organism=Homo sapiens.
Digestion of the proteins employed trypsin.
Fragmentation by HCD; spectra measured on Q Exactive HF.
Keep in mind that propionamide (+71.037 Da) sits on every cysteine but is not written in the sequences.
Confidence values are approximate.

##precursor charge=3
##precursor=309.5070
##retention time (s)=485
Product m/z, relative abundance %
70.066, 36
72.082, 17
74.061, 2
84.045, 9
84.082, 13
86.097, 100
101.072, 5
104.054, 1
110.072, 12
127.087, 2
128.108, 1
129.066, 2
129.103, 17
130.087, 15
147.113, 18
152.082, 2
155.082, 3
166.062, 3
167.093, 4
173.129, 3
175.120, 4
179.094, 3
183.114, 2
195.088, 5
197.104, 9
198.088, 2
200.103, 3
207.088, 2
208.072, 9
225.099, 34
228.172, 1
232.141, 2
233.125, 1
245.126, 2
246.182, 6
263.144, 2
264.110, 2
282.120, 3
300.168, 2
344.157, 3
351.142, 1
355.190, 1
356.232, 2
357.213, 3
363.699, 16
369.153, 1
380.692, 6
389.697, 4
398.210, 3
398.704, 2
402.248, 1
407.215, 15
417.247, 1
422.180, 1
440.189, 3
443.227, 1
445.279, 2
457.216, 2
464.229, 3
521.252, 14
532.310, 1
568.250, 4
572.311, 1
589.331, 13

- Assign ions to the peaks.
  y1 +K (147.113) | y1++ (74.061) | y2 +V (246.182) | y4 +AQ (445.279) | y5 +S (532.310) | y6 +G (589.331) | y7++ +H (363.699) | y8++ +S (407.215) | y1-H2O (129.103) | y1-NH3 (130.087) | y2-H2O (228.172) | y3-H2O (356.232) | y3-NH3 (357.213) | y6-NH3 (572.311) | y8-H2O++ (398.210) | y8-NH3++ (398.704) | b2-H2O (183.114) | b5-H2O (464.229) | a2 (173.129) | internal HG-CO (167.093) | internal HG (195.088) | internal SH-CO (197.104) | internal AQ (200.103) | internal SH-H2O (207.088) | internal SH (225.099) | internal SHG-H2O (264.110) | internal SHG (282.120) | internal GSAQ (344.157) | internal SHGS (369.153) | immonium V (72.082) | immonium Q-NH3 (84.045) | immonium K-NH3 (84.082) | immonium L/I (86.097) | immonium Q (101.072) | immonium H (110.072)

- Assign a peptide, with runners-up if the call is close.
  LSHGSAQVK
Probability: 0.99
Lower-ranked matches: none close

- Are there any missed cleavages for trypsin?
  None were missed.

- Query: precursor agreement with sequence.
  We calculate m/z 309.5067, so the error is +1.1 ppm.